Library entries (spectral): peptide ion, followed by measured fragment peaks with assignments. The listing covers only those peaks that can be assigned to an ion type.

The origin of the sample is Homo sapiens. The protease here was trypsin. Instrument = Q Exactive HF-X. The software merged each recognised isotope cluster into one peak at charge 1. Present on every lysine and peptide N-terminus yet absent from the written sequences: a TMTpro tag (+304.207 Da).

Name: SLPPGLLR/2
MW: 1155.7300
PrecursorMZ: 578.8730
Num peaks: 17
112.087 10 imm. R-17
158.093 18 y1-17
175.119 130 y1
271.175 27 y2-17
288.203 11 y2
305.214 31 tag ion
392.247 50 b1
477.338 13 a2
487.321 11 b2-18
505.331 102 b2
635.388 75 y6-17
652.415 90 y6
756.459 54 b5
765.500 31 y7
841.545 12 a6
869.544 45 b6
1156.740 999 p
Est. probability: 99%

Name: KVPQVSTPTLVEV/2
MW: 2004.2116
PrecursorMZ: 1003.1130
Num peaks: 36
171.113 57 internal TP-28
181.097 195 internal TP-18
185.165 55 internal LV-28
199.108 164 internal TP
213.160 52 internal LV
226.119 78 internal PQ
229.118 225 y2-18
294.181 234 internal PTL-18
305.214 72 tag ion
312.192 271 internal PTL
325.187 88 internal VPQ
411.260 138 internal PTLV
540.303 77 internal PTLVE
657.382 72 y6
709.522 56 a1
737.517 539 b1
808.591 163 a2
836.585 985 b2
1033.701 160 a4
1061.697 681 b4
1132.770 225 a5
1160.766 760 b5
1219.803 68 a6
1229.786 257 b6-18
1247.797 756 b6
1320.850 238 a7
1330.835 772 b7-18
1348.844 999 b7
1427.887 54 b8-18
1518.951 99 a9
1528.934 461 b9-18
1546.945 699 b9
1632.036 111 a10
1642.019 156 b10-18
1660.030 134 b10
1759.099 50 b11
Est. probability: 99%

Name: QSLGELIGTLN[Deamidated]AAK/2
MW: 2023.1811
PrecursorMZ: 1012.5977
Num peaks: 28
305.214 356 tag ion
405.279 105 a1
433.274 487 b1
451.321 479 y1
520.306 318 b2
522.358 353 y2
593.396 999 y3
605.396 168 a3
615.379 93 b3-18
633.390 259 b3
690.412 169 b4
708.422 599 y4
791.460 123 a5
819.455 752 b5
821.507 146 y5
904.544 133 y6-18
922.555 88 y6
932.539 690 b6
979.576 314 y7
1045.622 459 b7
1092.660 117 y8
1102.644 137 b8
1185.683 95 b9-18
1203.693 114 b9
1205.742 71 y9
1316.779 67 b10
1431.805 183 b11
2024.192 349 p
Est. probability: 99%

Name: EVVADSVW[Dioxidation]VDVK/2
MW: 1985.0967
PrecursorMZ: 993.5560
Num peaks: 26
305.215 405 tag ion
406.263 105 a1
434.257 637 b1
451.321 999 y1
505.332 104 a2
533.326 535 b2
550.390 524 y2
604.398 76 a3
632.395 425 b3
665.417 250 y3
703.432 240 b4
764.485 123 y4
818.458 447 b5
887.479 62 b6-18
905.489 175 b6
965.528 63 y5-17
982.554 45 y5
985.051 41 p-17^2
986.549 43 b7-18
1004.558 84 b7
1222.630 220 b8
1283.685 65 y8
1321.698 86 b9
1354.718 111 y9
1436.725 293 b10
1453.786 94 y10
Est. probability: 90%

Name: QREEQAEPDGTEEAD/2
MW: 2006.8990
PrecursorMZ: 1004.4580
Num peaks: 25
205.082 38 y2
213.087 59 internal PD
259.093 66 internal EE
270.109 74 internal PDG
399.150 51 internal EPDG
500.200 92 internal PDGTE
629.244 88 internal PDGTEE
764.373 111 b11-18^2
773.379 64 b11^2
833.319 116 y8
847.461 62 b4
937.941 44 b14^2
975.523 81 b5
995.453 54 p-18^2
1018.562 123 a6
1029.526 59 b6-17
1046.558 119 b6
1147.604 310 a7
1158.576 167 b7-17
1175.599 999 b7
1387.680 686 b9
1444.704 179 b10
1656.784 90 b12-18
1674.792 254 b12
1803.832 283 b13
Est. probability: 99%